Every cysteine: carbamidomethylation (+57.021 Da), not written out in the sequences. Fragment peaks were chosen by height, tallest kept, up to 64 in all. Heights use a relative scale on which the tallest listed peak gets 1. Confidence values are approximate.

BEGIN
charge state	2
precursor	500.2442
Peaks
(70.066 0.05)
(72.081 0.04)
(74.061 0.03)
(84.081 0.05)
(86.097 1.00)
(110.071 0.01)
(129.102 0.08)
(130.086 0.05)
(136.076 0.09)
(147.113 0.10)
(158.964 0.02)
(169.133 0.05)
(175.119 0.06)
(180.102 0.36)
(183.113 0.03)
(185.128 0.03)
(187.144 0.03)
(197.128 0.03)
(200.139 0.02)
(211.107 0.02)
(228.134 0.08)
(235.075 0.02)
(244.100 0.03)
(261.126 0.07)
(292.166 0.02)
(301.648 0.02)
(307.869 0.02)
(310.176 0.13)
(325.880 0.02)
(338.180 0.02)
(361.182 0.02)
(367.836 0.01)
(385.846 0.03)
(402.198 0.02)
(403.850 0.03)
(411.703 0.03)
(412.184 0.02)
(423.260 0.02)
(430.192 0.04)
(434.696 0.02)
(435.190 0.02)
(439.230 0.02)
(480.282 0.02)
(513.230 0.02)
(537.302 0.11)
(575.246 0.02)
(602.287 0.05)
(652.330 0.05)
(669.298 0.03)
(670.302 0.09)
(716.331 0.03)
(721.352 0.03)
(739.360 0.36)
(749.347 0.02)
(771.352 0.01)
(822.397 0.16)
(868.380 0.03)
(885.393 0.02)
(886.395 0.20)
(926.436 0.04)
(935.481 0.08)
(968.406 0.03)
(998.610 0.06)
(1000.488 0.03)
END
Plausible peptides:
1. IM(+15.99)SDGGLYK (confidence 99%)
Chemical formula: C43H70N10O15S | Precursor error: -0.4 ppm | Intensity explained: 64% | Cleavages seen: 8 of 8 | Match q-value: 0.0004 | Protein's organism: Nitrososphaera viennensis | Order not fixed by the main ion series: none
Marked peaks:
147.113  y_1+
310.176  y_2+
423.260  y_3+
480.282  y_4+
537.302  y_5+
652.330  y_6+
739.360  y_7+
886.395  y_8+
261.126  b_2+
129.102  y_1-H2O+
130.086  y_1-NH3+
292.166  y_2-H2O+
721.352  y_7-H2O+
361.182  y_7-H2O++
822.397  y_8-CH4SO+
868.380  y_8-H2O+
434.696  y_8-H2O++
435.190  y_8-NH3++
197.128  b_2-CH4SO+
513.230  b_6-CH4SO+
228.134  int(GGL)
235.075  int(M(+15.99)S)
84.081  immonium K-NH3
86.097  immonium L/I
136.076  immonium Y

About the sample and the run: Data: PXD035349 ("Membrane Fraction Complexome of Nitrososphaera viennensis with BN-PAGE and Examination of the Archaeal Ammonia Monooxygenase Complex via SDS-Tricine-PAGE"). The sample under study is from Nitrososphaera viennensis EN76. Recorded for this sample: strain: EN76; material: membrane fraction; medium: freshwater medium with ammonium chloride and pyruvate; setting: continuous bioreactor culture; extract: n-dodecyl-beta-D-maltoside solubilised membrane proteins, gel bands. Digestion enzyme: trypsin. The instrument in this experiment was Q Exactive HF. Peaks come from MaxQuant's processed lists, in which most multiply charged fragments are given as 1+.